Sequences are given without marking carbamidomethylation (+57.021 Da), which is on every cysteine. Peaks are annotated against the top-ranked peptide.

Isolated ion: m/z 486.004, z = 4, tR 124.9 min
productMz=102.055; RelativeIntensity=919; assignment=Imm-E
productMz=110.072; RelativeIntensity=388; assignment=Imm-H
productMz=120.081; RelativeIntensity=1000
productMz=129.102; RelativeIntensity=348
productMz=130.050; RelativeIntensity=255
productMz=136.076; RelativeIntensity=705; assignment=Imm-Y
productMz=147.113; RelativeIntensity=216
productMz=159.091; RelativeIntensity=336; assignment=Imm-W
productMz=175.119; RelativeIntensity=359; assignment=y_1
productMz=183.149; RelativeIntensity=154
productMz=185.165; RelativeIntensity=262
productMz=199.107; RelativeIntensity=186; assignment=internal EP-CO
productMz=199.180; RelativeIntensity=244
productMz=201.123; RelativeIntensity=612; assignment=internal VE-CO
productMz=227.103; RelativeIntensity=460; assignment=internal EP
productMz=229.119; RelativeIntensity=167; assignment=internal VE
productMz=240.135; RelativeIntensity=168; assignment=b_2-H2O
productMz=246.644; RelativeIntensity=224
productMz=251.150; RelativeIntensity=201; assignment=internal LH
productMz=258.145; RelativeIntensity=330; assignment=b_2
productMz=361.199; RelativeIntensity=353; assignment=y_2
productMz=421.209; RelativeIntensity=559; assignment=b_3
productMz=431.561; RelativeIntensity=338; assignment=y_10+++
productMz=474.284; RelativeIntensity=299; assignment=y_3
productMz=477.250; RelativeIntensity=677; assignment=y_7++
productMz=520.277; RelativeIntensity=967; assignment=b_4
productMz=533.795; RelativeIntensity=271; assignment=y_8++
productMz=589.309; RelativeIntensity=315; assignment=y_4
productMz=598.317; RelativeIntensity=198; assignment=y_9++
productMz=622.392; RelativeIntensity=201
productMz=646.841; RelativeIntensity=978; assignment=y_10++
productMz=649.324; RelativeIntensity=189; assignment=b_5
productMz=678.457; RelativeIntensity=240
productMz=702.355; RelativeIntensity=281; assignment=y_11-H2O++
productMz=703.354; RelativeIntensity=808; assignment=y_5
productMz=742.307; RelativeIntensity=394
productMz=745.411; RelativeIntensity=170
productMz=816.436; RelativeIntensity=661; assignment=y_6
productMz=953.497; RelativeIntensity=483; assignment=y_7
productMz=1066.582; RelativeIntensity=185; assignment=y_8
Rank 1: KEYVEPELHINDLWR
Reliability: 0.99
Modifications: none; Share of listed intensity explained: 77%; Source protein: Transcription elongation factor SPT6 (SUPT6H, Q7KZ85); Position in protein: 381-395; Species: Homo sapiens

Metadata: Biological source: Homo sapiens. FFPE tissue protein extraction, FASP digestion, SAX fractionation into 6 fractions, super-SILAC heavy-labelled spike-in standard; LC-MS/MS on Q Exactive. Sample conditions: material: prostate tissue, FFPE radical prostatectomy; extract: whole cell protein extract, FASP digest; method: super-SILAC spike-in, SAX fractionation, Q Exactive. Cleaved with trypsin. Acquired with HCD fragmentation.